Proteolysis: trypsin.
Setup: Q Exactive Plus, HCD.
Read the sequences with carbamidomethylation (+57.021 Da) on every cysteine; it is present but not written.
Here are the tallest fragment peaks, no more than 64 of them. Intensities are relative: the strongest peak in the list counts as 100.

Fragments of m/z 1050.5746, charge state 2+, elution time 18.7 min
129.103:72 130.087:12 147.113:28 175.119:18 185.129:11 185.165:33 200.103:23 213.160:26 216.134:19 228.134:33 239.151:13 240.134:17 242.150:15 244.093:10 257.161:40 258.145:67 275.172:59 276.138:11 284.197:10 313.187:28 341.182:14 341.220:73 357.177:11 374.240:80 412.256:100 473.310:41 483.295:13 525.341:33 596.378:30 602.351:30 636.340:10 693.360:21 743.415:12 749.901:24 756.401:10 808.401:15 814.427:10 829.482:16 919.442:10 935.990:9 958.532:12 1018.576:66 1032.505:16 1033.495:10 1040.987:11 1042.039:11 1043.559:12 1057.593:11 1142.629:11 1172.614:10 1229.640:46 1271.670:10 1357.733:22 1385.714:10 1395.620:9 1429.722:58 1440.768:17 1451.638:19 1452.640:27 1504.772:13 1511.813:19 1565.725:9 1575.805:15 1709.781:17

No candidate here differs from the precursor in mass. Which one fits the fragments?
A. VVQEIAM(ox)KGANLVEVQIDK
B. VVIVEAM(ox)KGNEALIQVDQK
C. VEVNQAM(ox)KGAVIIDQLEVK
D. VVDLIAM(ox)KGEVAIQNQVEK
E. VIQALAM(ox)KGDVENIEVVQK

E, sequence VIQALAM(ox)KGDVENIEVVQK. b and y ions that find a matching peak: 5 for A, 3 for B, 1 for C, 1 for D and 27 for E.

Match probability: 99%
Fragment ions: y1 +K at 147.113; y2 +Q at 275.172; y3 +V at 374.240; y4 +V at 473.310; y5 +E at 602.351; y7 +NI at 829.482; y8 +E at 958.532; y9 +V at 1057.593; y10 +D at 1172.614; y11 +G at 1229.640; y12 +K at 1357.733; y13 +M(ox) at 1504.772; y14 +A at 1575.805; b2 +VI at 213.160; b3 +Q at 341.220; b4 +A at 412.256; b5 +L at 525.341; b6 +A at 596.378; b7 +M(ox) at 743.415; b10 +KGD at 1043.559; b11 +V at 1142.629; b12 +E at 1271.670; b12 2+ at 636.340; b13 +N at 1385.714; b13 2+ at 693.360; b14 2+ +I at 749.901; b15 2+ +E at 814.427; y1-H2O at 129.103; y1-NH3 at 130.087; y2-H2O at 257.161; y2-NH3 at 258.145; y13-CH4SO at 1440.768; y14-CH4SO at 1511.813; y17-NH3 2+ at 935.990; a2 at 185.165; p-CH4SO 2+ at 1018.576; internal AL at 185.129; internal QA at 200.103; internal NI at 228.134; internal IQ at 242.150; internal EN at 244.093; internal M(ox)K at 276.138; internal IQA at 313.187; internal ENI at 357.177